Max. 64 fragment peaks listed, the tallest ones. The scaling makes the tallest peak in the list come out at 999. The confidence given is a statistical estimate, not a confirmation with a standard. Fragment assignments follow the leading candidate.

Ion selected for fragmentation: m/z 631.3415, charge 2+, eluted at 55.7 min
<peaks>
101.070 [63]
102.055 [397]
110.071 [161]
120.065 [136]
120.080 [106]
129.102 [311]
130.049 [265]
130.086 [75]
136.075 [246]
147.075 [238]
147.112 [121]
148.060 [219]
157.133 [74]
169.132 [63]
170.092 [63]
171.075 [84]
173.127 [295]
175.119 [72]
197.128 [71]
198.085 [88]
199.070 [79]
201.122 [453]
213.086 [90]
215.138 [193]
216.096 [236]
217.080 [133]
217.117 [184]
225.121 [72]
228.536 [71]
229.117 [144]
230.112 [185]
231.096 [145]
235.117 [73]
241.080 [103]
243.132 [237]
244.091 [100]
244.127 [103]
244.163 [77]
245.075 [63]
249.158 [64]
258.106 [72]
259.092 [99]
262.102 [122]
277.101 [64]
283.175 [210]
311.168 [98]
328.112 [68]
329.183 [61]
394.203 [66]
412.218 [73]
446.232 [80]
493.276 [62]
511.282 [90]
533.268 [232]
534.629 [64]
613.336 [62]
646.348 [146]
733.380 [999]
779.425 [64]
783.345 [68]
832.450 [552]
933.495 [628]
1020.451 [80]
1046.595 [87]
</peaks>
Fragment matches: 175.119 is y1 +R, 446.232 is y4 +SSP, 533.268 is y5 +S, 646.348 is y6 +L, 733.380 is y7 +S, 832.450 is y8 +V, 933.495 is y9 +T, 1046.595 is y10 +L, 216.096 is b3 +GGT, 329.183 is b4 +L, 198.085 is b3-H2O, 311.168 is b4-H2O, 412.218 is b5-H2O, 511.282 is b6-H2O, 244.091 is internal-SSS-H2O, 262.102 is internal-SSS
Peptide matches:
1. GGTLTVSLSSSPR - 99%
Mods: none | Precursor error: +0.8 ppm | Matched intensity: 36% | Protein: ABC transporter substrate-binding protein (GXM18_16025, A0ABX6J9S9) | Residues the ladder does not order: G1-T3, S10-P12

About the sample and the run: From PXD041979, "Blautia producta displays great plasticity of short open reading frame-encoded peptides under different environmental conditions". Sample source (organism): Blautia producta ATCC 27340 = DSM 2950. Sample conditions: strain: DSM 2950; genome: CP039126; material: cells; time: exponential phase; medium: YCFA; extract: low-molecular-weight fraction, basic depletion (ACN/TEAB). enzyme=trypsin. MS2 fragmentation method: HCD.